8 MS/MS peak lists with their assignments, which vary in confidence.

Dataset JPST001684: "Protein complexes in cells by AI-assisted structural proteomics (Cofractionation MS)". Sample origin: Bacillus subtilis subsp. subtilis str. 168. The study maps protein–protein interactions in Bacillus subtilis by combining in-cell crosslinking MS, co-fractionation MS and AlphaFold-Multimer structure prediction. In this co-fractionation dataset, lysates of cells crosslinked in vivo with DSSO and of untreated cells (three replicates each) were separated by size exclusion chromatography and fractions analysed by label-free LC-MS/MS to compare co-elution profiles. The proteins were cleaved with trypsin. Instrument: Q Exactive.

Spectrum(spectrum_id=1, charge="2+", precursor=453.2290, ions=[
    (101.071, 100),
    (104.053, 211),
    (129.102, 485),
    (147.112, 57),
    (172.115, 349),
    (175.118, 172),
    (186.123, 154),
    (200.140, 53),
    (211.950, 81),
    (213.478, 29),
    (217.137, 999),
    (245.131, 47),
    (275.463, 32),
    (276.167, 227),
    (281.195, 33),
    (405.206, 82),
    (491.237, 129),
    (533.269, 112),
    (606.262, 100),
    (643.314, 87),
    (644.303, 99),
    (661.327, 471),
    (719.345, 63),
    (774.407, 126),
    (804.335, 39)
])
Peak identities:
175.118	y1 +R
276.167	y2 +T
405.206	y3 +E
533.269	y4 +Q
661.327	y5 +Q
774.407	y6 +I
245.131	b2 +MI
643.314	y5-H2O
644.303	y5-NH3
217.137	a2
101.071	imm(Q)
104.053	imm(M)
Suggested sequence: MIQQETR, 99%
Modifications: none
Molecular formula: C36H64N12O13S
Theoretical neutral mass: 904.4437 Da
Intensity explained: 63%

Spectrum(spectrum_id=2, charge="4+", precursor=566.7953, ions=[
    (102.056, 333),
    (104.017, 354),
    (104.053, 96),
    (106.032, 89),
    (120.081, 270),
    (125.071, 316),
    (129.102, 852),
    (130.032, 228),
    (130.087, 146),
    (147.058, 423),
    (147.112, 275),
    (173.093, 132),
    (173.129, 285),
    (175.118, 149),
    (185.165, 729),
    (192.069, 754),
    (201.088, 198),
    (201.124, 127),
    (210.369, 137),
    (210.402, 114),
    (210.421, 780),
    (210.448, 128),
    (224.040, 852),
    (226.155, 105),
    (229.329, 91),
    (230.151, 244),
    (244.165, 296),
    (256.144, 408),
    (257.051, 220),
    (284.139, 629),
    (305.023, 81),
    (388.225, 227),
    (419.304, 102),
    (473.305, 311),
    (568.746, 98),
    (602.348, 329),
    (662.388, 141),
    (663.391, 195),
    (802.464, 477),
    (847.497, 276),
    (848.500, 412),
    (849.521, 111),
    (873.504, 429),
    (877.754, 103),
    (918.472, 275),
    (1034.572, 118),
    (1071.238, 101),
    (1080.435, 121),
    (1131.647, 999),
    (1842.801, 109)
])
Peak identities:
147.112	y1 +K
244.165	y2 +P
473.305	y4 +TK
602.348	y5 +E
802.464	y7 +TV
873.504	y8 +A
918.472	b8
129.102	y1-H2O
130.087	y1-NH3
226.155	y2-H2O
185.165	a2
102.056	imm(E)
120.081	imm(F)
Suggested sequence: VLDRFSEAC[+71.0371]AEVATVETKPK, 90%

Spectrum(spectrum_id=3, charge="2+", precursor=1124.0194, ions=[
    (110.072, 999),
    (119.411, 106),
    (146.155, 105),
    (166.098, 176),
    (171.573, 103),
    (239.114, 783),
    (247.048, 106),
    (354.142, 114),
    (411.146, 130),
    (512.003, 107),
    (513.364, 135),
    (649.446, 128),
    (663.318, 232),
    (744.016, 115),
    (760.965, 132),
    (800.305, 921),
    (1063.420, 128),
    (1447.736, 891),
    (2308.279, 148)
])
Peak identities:
663.318	y5
1447.736	y12
239.114	b2 +HT
354.142	b3 +D
800.305	b7
110.072	imm(H)
Suggested sequence: HTDTTEDPNAIEFISQWSR, 60%; another sequence or form, 40%

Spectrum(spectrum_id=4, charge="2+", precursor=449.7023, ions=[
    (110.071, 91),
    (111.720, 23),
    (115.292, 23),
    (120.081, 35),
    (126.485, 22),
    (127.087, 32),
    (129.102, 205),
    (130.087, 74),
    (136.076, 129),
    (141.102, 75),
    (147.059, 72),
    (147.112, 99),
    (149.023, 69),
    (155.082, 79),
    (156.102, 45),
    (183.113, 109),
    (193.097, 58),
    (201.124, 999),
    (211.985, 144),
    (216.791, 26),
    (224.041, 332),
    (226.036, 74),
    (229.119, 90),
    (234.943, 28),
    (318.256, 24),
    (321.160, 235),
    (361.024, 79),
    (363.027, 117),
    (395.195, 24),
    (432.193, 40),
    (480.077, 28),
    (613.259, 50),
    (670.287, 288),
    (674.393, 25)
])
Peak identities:
147.112	y1 +K
321.160	y2 +C[+71.0371]
613.259	y4 +YE
670.287	y5 +G
229.119	b2 +DL
129.102	y1-H2O
130.087	y1-NH3
432.193	y3-H2O
201.124	a2
136.076	imm(Y)
Suggested sequence: DLGYEC[+71.0371]K, 90%

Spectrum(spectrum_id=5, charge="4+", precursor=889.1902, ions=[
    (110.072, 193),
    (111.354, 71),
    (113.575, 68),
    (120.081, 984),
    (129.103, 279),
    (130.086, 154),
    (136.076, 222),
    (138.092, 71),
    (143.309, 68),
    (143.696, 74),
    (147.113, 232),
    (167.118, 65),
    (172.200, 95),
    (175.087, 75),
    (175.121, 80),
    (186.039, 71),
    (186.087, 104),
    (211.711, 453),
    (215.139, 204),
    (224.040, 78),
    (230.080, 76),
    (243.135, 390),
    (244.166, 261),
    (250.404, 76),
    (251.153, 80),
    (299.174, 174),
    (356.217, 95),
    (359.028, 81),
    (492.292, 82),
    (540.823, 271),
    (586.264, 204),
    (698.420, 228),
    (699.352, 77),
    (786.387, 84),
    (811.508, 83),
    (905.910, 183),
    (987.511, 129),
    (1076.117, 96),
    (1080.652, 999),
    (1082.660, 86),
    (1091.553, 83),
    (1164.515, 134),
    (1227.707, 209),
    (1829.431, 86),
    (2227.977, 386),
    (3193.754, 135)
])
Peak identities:
147.113	y1 +K
698.420	y6
811.508	y7 +I
492.292	y9 2+ +TA
1080.652	y10 +P
540.823	y10 2+
1227.707	y11 +F
586.264	b5
699.352	b6 +L
786.387	b7 +S
905.910	b16 2+
2227.977	b20
129.103	y1-H2O
130.086	y1-NH3
215.139	int TL
230.080	int ND
251.153	int IH
110.072	imm(H)
120.081	imm(F)
136.076	imm(Y)
Suggested sequence: GDYIHLSPNTHVNM(+15.99)SQSTNDVFPTAIHISTLK, 90%
Modifications: oxidation on M14
Molecular formula: C155H241N43O51S
Theoretical neutral mass: 3552.7307 Da
Intensity explained: 62%

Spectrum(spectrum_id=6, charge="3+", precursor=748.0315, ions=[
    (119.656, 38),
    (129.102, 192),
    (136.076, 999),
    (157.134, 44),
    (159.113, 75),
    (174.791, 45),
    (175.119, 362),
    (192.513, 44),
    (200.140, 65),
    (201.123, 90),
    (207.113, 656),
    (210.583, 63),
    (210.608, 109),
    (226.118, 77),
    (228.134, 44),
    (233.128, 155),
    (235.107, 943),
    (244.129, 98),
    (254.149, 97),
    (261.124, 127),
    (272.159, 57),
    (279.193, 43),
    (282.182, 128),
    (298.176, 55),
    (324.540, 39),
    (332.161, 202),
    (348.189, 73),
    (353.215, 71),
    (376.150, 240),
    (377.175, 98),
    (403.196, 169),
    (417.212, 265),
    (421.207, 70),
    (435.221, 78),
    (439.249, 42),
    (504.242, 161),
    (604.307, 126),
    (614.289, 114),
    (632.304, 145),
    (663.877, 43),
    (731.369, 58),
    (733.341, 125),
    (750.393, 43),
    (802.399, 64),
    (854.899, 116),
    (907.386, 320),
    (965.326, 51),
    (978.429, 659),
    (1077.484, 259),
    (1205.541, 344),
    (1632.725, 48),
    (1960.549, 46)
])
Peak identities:
175.119	y1 +R
377.175	y3 +SD
604.307	y5 +NI
733.341	y6 +E
907.386	y7 +C[+71.0371]
978.429	y8 +A
1077.484	y9 +V
1205.541	y10 +Q
854.899	y14 2+
632.304	y16 3+ +SV
235.107	b2 +YA
348.189	b3 +I
435.221	b4 +S
417.212	b4-H2O
207.113	a2
200.140	int QV-CO
201.123	int IS
228.134	int QV
233.128	int PY-CO
244.129	int DK
254.149	int AIS-H2O
261.124	int PY
272.159	int AIS
376.150	int PYD
504.242	int PYDK
731.369	int PYDKQV
136.076	imm(Y)
Suggested sequence: YAISVPYDKQVAC[+71.0371]ENISDR, 90%

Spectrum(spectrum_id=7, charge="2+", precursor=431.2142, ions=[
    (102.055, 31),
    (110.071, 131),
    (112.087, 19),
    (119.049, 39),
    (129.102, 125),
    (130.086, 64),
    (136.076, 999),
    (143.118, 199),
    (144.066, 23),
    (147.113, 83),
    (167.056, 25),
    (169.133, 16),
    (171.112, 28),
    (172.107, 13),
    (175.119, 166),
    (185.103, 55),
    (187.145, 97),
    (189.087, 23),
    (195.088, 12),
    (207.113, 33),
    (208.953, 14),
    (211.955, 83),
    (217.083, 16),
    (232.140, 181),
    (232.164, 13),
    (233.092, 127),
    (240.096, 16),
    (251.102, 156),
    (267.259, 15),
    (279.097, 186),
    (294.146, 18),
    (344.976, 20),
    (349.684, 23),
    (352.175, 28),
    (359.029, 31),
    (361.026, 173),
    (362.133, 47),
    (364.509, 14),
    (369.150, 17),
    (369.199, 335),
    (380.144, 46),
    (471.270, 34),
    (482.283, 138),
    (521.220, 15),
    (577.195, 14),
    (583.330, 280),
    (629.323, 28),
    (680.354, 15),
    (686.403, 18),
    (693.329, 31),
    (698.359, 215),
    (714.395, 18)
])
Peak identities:
175.119	y1 +R
232.140	y2 +G
369.199	y3 +H
482.283	y4 +I
583.330	y5 +T
698.359	y6 +D
349.684	y6 2+
279.097	b2 +YD
380.144	b3 +T
352.175	y3-NH3
680.354	y6-H2O
362.133	b3-H2O
251.102	a2
189.087	int DT-CO
195.088	int HG
217.083	int DT
110.071	imm(H)
112.087	imm(R-NH3)
136.076	imm(Y)
Suggested sequence: YDTIHGR, 99%
Modifications: none
Molecular formula: C37H56N12O12
Theoretical neutral mass: 860.4141 Da
Intensity explained: 66%

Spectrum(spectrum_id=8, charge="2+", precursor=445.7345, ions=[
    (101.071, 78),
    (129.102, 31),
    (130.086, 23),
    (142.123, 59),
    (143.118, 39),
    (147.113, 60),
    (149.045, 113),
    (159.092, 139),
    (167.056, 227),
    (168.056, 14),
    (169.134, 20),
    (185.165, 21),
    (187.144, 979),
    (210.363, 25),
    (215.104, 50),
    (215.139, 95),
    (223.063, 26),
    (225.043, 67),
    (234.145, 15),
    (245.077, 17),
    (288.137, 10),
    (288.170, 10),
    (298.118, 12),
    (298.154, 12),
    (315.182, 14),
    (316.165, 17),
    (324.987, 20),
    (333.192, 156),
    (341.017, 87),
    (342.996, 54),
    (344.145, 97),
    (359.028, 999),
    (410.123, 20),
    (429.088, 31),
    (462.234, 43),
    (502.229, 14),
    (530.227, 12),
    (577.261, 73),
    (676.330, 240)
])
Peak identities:
147.113	y1 +K
333.192	y2 +W
462.234	y3 +E
577.261	y4 +D
676.330	y5 +V
215.139	b2 +TI
129.102	y1-H2O
130.086	y1-NH3
315.182	y2-H2O
316.165	y2-NH3
187.144	a2
215.104	int VD
245.077	int DE
344.145	int VDE
530.227	int VDEW
159.092	imm(W)
Suggested sequence: TIVDEWK, 99%
Modifications: none
Molecular formula: C41H63N9O13
Theoretical neutral mass: 889.4545 Da
Intensity explained: 51%